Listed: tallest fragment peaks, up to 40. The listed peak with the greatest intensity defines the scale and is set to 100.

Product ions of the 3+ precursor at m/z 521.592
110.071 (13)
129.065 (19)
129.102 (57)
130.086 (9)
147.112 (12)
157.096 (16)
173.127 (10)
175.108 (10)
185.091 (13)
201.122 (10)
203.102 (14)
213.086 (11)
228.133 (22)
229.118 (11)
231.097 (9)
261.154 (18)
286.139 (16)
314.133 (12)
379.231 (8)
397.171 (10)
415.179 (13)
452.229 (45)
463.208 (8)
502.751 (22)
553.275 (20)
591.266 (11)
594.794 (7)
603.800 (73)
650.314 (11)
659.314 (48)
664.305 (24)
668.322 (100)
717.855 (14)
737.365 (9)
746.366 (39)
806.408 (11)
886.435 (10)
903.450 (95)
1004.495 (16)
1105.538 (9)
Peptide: AGVETTTPSKQSN(+0.98)NK, 85% or AGVETTTPSKQ(+0.98)SNNK, 10%
Modifications: deamidation on N13
Elemental formula: C63H107N19O27
Matched intensity: 86%
Cleavages seen: 11 of 14
Precursor neutral mass: 1561.754 Da
Peaks accounted for under the best match: [(668.322, "y12(2+)"), (903.450, "y8"), (603.800, "y11(2+)"), (129.102, "y1-18"), (659.314, "y12-18(2+)"), (452.229, "y8(2+)"), (746.366, "y14(2+)"), (502.751, "y9(2+)"), (228.133, "b3"), (553.275, "y10(2+)"), (129.065, "b2"), (261.154, "y2"), (1004.495, "y9"), (157.096, "int. GV"), (286.139, "int. GVE"), (717.855, "y13(2+)"), (203.102, "int. TT"), (185.091, "int. PS"), (147.112, "y1"), (229.118, "int. VE"), (213.086, "int. ET-18"), (591.266, "y5"), (201.122, "int. VE-28"), (175.108, "int. TT-28"), (231.097, "int. ET"), (737.365, "y14-18(2+)"), (130.086, "y1-17"), (1105.538, "y10"), (463.208, "y4"), (594.794, "y11-18(2+)")]

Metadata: The sample was obtained from Homo sapiens. The proteins underwent trypsin digestion. For these spectra the fragmentation method was HCD.